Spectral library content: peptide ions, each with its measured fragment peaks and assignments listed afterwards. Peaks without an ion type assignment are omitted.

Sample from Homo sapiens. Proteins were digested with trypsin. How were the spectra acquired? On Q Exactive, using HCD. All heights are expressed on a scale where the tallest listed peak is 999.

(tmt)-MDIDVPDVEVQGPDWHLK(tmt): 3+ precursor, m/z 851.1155
101.07 53 immonium Q
102.06 41 immonium E
110.07 131 immonium H
159.09 999 immonium W
230.17 280 cleaved tag
270.11 61 int GPD
312.16 135 int DVP
313.71 109 y3(2+)
361.21 49 b1
376.28 472 y1
398.24 41 y4-NH3(2+)
406.75 61 y4(2+)
441.20 181 int PDVE
476.24 226 b2
489.36 527 y2
512.79 55 y6(2+)
540.27 40 int PDVEV
541.30 103 y7(2+)
589.32 69 b3
596.33 35 y8-H2O(2+)
596.82 87 y8-NH3(2+)
626.42 361 y3
704.35 964 b4
775.42 74 a5
803.42 878 b5
812.50 214 y4
927.53 36 y5
1015.50 394 b7
1024.58 111 y6
1081.60 202 y7
1114.57 84 b8
1191.65 32 y8-H2O
1192.63 105 y8-NH3
1243.61 170 b9
1342.67 44 b10
P(correct): 99%

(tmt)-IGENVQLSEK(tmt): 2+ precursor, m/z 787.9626
102.06 26 immonium E
230.17 999 cleaved tag
315.26 116 a1
343.25 157 b1
376.28 312 y1
400.28 33 b2
505.32 71 y2
574.35 17 y3-H2O
742.43 15 b5
778.96 28 precursor-H2O(2+)
779.45 68 precursor-NH3(2+)
815.49 13 y5-H2O
833.49 30 y5
870.49 17 b6
1070.60 13 b8
1199.63 37 b9
1232.66 96 y9
P(correct): 95%

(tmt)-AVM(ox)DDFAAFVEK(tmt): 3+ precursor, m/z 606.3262
120.08 999 immonium F
191.12 44 int FA-CO
219.11 43 int FA
219.15 76 int FV-CO
230.17 133 cleaved tag
231.06 39 int DD
247.15 14 int FV
273.21 13 a1
290.15 11 int FAA
301.21 52 b1
372.28 42 a2
376.28 258 y1
378.10 16 int M(ox)DD
400.28 158 b2
483.32 14 b3-CH4SO
487.31 61 y2-H2O
505.32 529 y2
547.31 103 b3
598.34 35 b4-CH4SO
604.39 281 y3
662.34 61 b4
713.37 191 b5-CH4SO
751.46 154 y4
777.37 496 b5
822.49 71 y5
860.44 52 b6-CH4SO
893.54 19 y6
896.44 20 a6
924.44 123 b6
931.47 64 b7-CH4SO
995.47 88 b7
1002.51 62 b8-CH4SO
1066.51 77 b8
P(correct): 99%

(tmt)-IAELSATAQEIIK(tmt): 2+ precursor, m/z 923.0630
101.07 36 immonium Q
102.06 50 immonium E
230.17 999 cleaved tag
315.26 213 a1
343.25 305 b1
376.28 527 y1
414.29 73 b2
489.36 94 y2
515.34 28 a3
543.34 169 b3
602.45 59 y3
656.42 79 b4
731.49 38 y4
743.45 95 b5
814.49 54 b6
859.56 33 y5
914.05 31 precursor-H2O(2+)
914.55 48 precursor-NH3(2+)
930.59 37 y6
986.58 31 b8
1031.64 40 y7
1114.63 42 b9
1189.70 57 y9
1243.68 68 b10
1302.80 25 y10
1356.76 39 b11
P(correct): 99%

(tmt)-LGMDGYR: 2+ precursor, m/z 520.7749
104.05 42 immonium M
112.09 165 immonium R-NH3
136.08 542 immonium Y
157.11 19 y1-H2O
158.09 343 y1-NH3
175.12 911 y1
230.17 999 cleaved tag
304.10 18 int GMD
315.26 172 a1
321.16 74 y2-NH3
338.18 38 y2
343.26 174 b1
378.18 75 y3-NH3
395.20 941 y3
400.28 184 b2
493.20 59 y4-NH3
503.33 65 a3
531.32 159 b3
646.34 576 b4
681.27 44 y6-NH3
698.29 161 y6
703.37 357 b5
P(correct): 99%